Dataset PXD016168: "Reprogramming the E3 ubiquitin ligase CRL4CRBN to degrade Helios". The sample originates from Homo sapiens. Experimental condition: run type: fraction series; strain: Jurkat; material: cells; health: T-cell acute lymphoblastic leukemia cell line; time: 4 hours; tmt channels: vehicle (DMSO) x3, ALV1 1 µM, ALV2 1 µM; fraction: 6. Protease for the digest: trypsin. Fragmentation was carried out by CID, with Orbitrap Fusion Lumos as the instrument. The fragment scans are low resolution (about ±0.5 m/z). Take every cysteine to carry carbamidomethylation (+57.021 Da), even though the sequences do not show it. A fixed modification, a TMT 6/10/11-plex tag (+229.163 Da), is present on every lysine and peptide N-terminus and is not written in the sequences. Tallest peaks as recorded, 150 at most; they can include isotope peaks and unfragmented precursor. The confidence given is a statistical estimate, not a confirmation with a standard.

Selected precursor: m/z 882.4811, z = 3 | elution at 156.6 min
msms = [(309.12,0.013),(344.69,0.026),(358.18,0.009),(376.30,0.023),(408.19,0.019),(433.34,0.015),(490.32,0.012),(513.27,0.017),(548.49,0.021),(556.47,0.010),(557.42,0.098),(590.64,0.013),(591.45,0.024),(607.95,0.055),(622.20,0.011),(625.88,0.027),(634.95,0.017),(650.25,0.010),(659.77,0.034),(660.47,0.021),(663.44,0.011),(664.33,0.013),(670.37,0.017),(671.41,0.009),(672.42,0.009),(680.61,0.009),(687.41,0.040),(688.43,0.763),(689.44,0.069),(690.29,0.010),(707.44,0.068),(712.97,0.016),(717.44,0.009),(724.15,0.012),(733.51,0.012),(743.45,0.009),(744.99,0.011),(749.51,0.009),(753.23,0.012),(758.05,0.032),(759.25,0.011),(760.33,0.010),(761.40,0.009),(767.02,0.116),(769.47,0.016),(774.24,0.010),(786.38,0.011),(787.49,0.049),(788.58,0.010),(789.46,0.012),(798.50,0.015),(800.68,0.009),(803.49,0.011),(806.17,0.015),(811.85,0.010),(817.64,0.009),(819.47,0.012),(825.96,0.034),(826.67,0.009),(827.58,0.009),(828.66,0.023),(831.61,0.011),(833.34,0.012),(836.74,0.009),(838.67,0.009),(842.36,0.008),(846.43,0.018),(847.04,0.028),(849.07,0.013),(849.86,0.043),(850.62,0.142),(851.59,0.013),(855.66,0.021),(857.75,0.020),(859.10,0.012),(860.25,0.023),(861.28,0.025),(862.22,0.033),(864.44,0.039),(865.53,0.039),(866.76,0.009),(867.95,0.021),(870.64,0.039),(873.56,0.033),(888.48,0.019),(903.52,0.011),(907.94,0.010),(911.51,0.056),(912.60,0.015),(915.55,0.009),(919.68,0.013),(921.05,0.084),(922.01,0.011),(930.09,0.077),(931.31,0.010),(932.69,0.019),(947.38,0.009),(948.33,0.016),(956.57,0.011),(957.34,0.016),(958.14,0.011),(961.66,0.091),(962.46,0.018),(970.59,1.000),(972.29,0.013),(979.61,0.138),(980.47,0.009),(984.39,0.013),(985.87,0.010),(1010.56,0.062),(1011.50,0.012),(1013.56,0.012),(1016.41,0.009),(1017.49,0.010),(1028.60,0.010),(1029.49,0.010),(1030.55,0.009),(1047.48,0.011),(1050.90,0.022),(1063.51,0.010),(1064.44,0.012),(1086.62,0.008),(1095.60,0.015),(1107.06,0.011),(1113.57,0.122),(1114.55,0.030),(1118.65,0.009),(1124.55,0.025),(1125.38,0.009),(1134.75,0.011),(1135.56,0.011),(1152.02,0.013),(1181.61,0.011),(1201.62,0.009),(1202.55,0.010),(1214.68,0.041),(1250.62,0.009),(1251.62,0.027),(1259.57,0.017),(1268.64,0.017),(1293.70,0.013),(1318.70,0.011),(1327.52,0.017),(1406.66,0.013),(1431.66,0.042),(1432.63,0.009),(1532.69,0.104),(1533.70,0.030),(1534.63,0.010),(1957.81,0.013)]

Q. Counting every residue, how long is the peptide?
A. The peptide has 20 residues.

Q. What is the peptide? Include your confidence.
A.
1. YYELIVNGSYTPQTVPTGGK: 99%

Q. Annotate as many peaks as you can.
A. 376.30 is y1 +K; 591.45 is y4 +TGG; 688.43 is y5 +P; 344.69 is y5++; 787.49 is y6 +V; 1113.57 is y9 +PQT; 557.42 is y9++; 1214.68 is y10 +T; 607.95 is y10++; 867.95 is y15++; 911.51 is b5; 1010.56 is b6 +V; 1124.55 is b7 +N; 1431.66 is b10 +GSY; 1532.69 is b11 +T; 767.02 is b11++; 930.09 is b14++ +PQT; 979.61 is b15++ +V; 1251.62 is b9-NH3; 707.44 is b10-H2O++; 758.05 is b11-H2O++; 921.05 is b14-H2O++; 970.59 is b15-H2O++; 788.58 is y6 iso1; 912.60 is b5 iso1; 1011.50 is b6 iso1; 1114.55 is y9 iso1; 1125.38 is b7 iso1; 1432.63 is b10 iso1; 1533.70 is b11 iso1

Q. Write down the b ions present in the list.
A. b5, b6, b7, b10, b11, b14 and b15.

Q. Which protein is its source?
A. Histone-lysine N-methyltransferase SETD1A (SETD1A, O15047), residues 179 to 198.

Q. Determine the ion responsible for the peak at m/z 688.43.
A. m/z 688.43 is y5: the last 5 residues (PTGGK), charge 1+.